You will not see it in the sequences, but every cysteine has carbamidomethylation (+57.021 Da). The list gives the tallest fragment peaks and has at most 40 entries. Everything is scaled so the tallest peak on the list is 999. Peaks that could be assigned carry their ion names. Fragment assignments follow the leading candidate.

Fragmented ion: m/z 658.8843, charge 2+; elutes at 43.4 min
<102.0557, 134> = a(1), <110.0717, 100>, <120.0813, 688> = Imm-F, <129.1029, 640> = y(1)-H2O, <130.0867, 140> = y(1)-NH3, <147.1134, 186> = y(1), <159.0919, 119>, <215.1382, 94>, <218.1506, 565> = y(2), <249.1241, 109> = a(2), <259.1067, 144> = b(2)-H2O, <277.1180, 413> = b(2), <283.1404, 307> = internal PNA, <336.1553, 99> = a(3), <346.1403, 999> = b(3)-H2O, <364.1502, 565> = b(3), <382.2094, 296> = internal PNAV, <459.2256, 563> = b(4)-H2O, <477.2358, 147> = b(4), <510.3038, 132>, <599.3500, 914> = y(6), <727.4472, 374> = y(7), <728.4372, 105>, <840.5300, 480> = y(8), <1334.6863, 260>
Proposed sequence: (+27.99)-TFSIIKPNAVAK
Est. probability: 0.90
Error: +3.1 ppm; Share of listed intensity explained: 91%; Cleavages seen: 7 of 11; Neutral mass: 1315.754 Da

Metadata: The digesting enzyme was trypsin. The experiment used HCD for fragmentation.